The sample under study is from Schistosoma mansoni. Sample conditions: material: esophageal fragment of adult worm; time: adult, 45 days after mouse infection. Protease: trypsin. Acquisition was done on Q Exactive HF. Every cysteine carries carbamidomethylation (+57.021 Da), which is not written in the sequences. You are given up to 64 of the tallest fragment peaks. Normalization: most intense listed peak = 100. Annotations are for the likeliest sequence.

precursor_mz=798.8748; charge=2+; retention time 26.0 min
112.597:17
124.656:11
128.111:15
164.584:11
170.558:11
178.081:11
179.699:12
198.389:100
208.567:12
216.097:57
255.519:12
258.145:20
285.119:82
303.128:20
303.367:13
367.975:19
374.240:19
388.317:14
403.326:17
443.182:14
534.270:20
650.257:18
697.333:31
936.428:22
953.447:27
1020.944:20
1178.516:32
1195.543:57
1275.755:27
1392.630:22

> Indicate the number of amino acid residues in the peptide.
Its length is 13 residues.

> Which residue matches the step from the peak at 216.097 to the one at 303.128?
For a gap of 87.031, the match is serine (S), with residue mass 87.032.

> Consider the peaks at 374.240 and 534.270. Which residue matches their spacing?
Observed difference: 160.030. Matching residue: cysteine (C) with carbamidomethylation. Residue mass: 160.031.

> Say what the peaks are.
374.240: y3 +VQK
534.270: y4 +C
697.333: y5 +Y
953.447: y7 +QQ
1195.543: y9 +NQ
216.097: b2 +TN
303.128: b3 +S
258.145: y2-NH3
936.428: y7-NH3
1178.516: y9-NH3
285.119: b3-H2O

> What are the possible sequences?
- TNSVNQQQYCVQK, 0.99

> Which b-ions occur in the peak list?
b2 and b3.

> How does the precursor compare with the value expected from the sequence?
theoretical_mz=798.8754; error=-0.7 ppm.